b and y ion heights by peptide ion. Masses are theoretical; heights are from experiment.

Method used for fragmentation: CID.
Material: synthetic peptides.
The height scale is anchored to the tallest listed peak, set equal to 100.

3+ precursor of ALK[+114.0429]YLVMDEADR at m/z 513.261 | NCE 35
-----
175.119 ... 8 y1
181.095 ... 1 y3++
185.128 ... 10 b2
214.137 ... 2 b3++
245.616 ... 6 y4++
290.146 ... 8 y2
295.668 ... 2 b4++
303.130 ... 11 y5++
352.211 ... 9 b5++
361.183 ... 29 y3
368.650 ... 100 y6++
401.745 ... 42 b6++
418.184 ... 26 y7++
427.266 ... 57 b3
467.265 ... 57 b7++
474.726 ... 17 y8++
490.226 ... 37 y4
524.778 ... 6 b8++
556.258 ... 17 y9++
589.300 ... 19 b9++
590.330 ... 11 b4
605.253 ... 84 y5
624.818 ... 6 b10++
677.327 ... 83 y10++
682.332 ... 10 b11++
703.414 ... 33 b5
733.869 ... 3 y11++
736.293 ... 63 y6
802.482 ... 51 b6
835.361 ... 7 y7
933.523 ... 5 b7
1048.550 ... 1 b8
-----

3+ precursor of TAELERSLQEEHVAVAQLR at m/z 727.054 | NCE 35
-----
288.203 ... 1 y2
302.135 ... 2 b3
416.262 ... 3 y3
447.269 ... 10 y8++
487.299 ... 15 y4
511.791 ... 3 y9++
514.772 ... 2 b9++
576.312 ... 1 y10++
579.293 ... 3 b10++
586.367 ... 23 y5
640.341 ... 3 y11++
643.815 ... 3 b11++
657.404 ... 100 y6
696.883 ... 3 y12++
700.362 ... 5 b6
712.344 ... 64 b12++
740.399 ... 1 y13++
756.473 ... 44 y7
761.878 ... 42 b13++
787.394 ... 2 b7
797.397 ... 29 b14++
818.450 ... 7 y14++
846.931 ... 14 b15++
882.971 ... 9 y15++
893.532 ... 11 y8
900.479 ... 7 b8
939.513 ... 8 y16++
946.479 ... 8 b17++
1003.021 ... 5 b18++
1004.035 ... 11 y17++
1022.574 ... 3 y9
1028.537 ... 8 b9
1151.617 ... 2 y10
1157.580 ... 16 b10
1286.622 ... 33 b11
-----

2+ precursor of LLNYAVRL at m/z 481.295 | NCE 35
-----
227.175 ... 30 b2
288.203 ... 16 y2
341.218 ... 17 b3
368.211 ... 11 y6++
387.271 ... 19 y3
415.748 ... 44 b7++
424.753 ... 12 y7++
458.309 ... 42 y4
504.282 ... 10 b4
575.319 ... 8 b5
621.372 ... 25 y5
674.387 ... 6 b6
735.415 ... 100 y6
830.488 ... 7 b7
848.499 ... 4 y7
-----

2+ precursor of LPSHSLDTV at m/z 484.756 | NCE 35
-----
211.144 ... 3 b2
219.134 ... 16 y2
298.176 ... 2 b3
334.161 ... 4 y3
375.693 ... 7 b7++
379.688 ... 100 y7++
426.217 ... 42 b8++
428.214 ... 29 y8++
435.235 ... 11 b4
447.245 ... 3 y4
522.267 ... 4 b5
534.277 ... 3 y5
635.351 ... 17 b6
671.336 ... 2 y6
750.378 ... 35 b7
758.368 ... 7 y7
851.426 ... 27 b8
855.421 ... 8 y8
-----

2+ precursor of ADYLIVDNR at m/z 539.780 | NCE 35
-----
187.071 ... 2 b2
289.162 ... 12 y2
350.135 ... 18 b3
404.189 ... 35 y3
446.748 ... 23 y7++
463.219 ... 35 b4
503.257 ... 100 y4
504.261 ... 29 y8++
576.303 ... 59 b5
616.341 ... 71 y5
675.371 ... 27 b6
729.425 ... 17 y6
790.398 ... 9 b7
892.489 ... 7 y7
904.441 ... 2 b8
-----

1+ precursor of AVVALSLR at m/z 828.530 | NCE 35
-----
270.181 ... 40 b3
288.203 ... 18 y2
341.218 ... 100 b4
375.235 ... 16 y3
454.302 ... 50 b5
488.319 ... 27 y4
541.334 ... 66 b6
559.356 ... 35 y5
654.419 ... 10 b7
658.425 ... 13 y6
757.493 ... 5 y7
-----

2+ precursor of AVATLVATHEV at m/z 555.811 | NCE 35
-----
171.113 ... 5 b2
242.150 ... 5 b3
247.129 ... 7 y2
328.174 ... 24 y6++
343.198 ... 10 b4
384.188 ... 36 y3
432.751 ... 8 b9++
435.240 ... 1 y8++
456.282 ... 47 b5
470.759 ... 9 y9++
485.235 ... 42 y4
497.272 ... 100 b10++
520.293 ... 7 y10++
626.387 ... 28 b7
655.341 ... 82 y6
727.435 ... 8 b8
768.425 ... 25 y7
864.494 ... 33 b9
869.473 ... 16 y8
940.510 ... 24 y9
993.536 ... 20 b10
-----

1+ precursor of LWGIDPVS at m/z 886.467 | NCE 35
-----
300.171 ... 13 b2
302.171 ... 16 y3
357.192 ... 8 b3
417.198 ... 22 y4
470.276 ... 5 b4
530.282 ... 3 y5
585.303 ... 88 b5
587.304 ... 14 y6
682.356 ... 4 b6
773.383 ... 6 y7
781.424 ... 100 b7
-----

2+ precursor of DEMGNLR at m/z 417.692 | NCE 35
-----
175.119 ... 3 y1
245.077 ... 61 b2
288.203 ... 4 y2
295.658 ... 5 y5++
376.117 ... 17 b3
402.246 ... 4 y3
433.139 ... 2 b4
459.267 ... 52 y4
547.182 ... 1 b5
590.308 ... 100 y5
660.266 ... 2 b6
-----

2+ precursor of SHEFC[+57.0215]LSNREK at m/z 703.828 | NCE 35
-----
225.098 ... 44 b2
276.155 ... 4 y2
331.124 ... 3 b5++
354.141 ... 55 b3
373.711 ... 2 y6++
387.666 ... 1 b6++
431.182 ... 2 b7++
432.257 ... 8 y3
453.727 ... 3 y7++
488.203 ... 2 b8++
501.209 ... 17 b4
527.261 ... 2 y8++
546.299 ... 18 y4
566.254 ... 8 b9++
591.782 ... 33 y9++
630.775 ... 67 b10++
633.331 ... 52 y5
660.312 ... 54 y10++
661.240 ... 29 b5
746.416 ... 35 y6
774.324 ... 30 b6
861.356 ... 12 b7
906.446 ... 61 y7
975.399 ... 4 b8
1053.515 ... 100 y8
1131.500 ... 12 b9
1182.557 ... 99 y9
1260.543 ... 12 b10
-----

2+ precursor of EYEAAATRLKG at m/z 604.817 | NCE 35
-----
204.134 ... 9 y2
287.687 ... 1 y5++
293.113 ... 13 b2
317.218 ... 9 y3
323.206 ... 2 y6++
358.724 ... 9 y7++
394.243 ... 17 y8++
422.156 ... 16 b3
446.712 ... 5 b8++
458.764 ... 34 y9++
473.319 ... 23 y4
493.193 ... 14 b4
503.254 ... 11 b9++
540.296 ... 52 y10++
564.230 ... 24 b5
567.301 ... 61 b10++
574.367 ... 63 y5
635.267 ... 9 b6
645.404 ... 100 y6
716.441 ... 76 y7
736.315 ... 3 b7
787.478 ... 77 y8
892.416 ... 21 b8
916.521 ... 37 y9
1005.500 ... 54 b9
-----

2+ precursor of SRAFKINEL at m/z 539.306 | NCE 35
-----
244.140 ... 47 b2
261.145 ... 9 y2
295.674 ... 3 b5++
315.178 ... 9 b3
352.216 ... 7 b6++
375.187 ... 19 y3
382.221 ... 4 y6++
409.238 ... 22 b7++
417.740 ... 12 y7++
462.246 ... 75 b4
473.759 ... 100 b8++
488.271 ... 9 y4
495.790 ... 9 y8++
590.341 ... 65 b5
616.366 ... 13 y5
703.425 ... 81 b6
763.435 ... 7 y6
817.468 ... 41 b7
834.472 ... 15 y7
946.510 ... 4 b8
-----

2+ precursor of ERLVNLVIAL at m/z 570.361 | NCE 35
-----
203.139 ... 16 y2
316.223 ... 12 y3
363.219 ... 1 b6++
399.235 ... 4 b3
412.753 ... 9 b7++
415.292 ... 3 y4
469.295 ... 45 b8++
498.303 ... 5 b4
504.814 ... 100 b9++
505.840 ... 58 y9++
528.376 ... 2 y5
612.346 ... 2 b5
642.419 ... 2 y6
725.430 ... 7 b6
741.487 ... 3 y7
824.499 ... 43 b7
937.583 ... 56 b8
1008.620 ... 9 b9
-----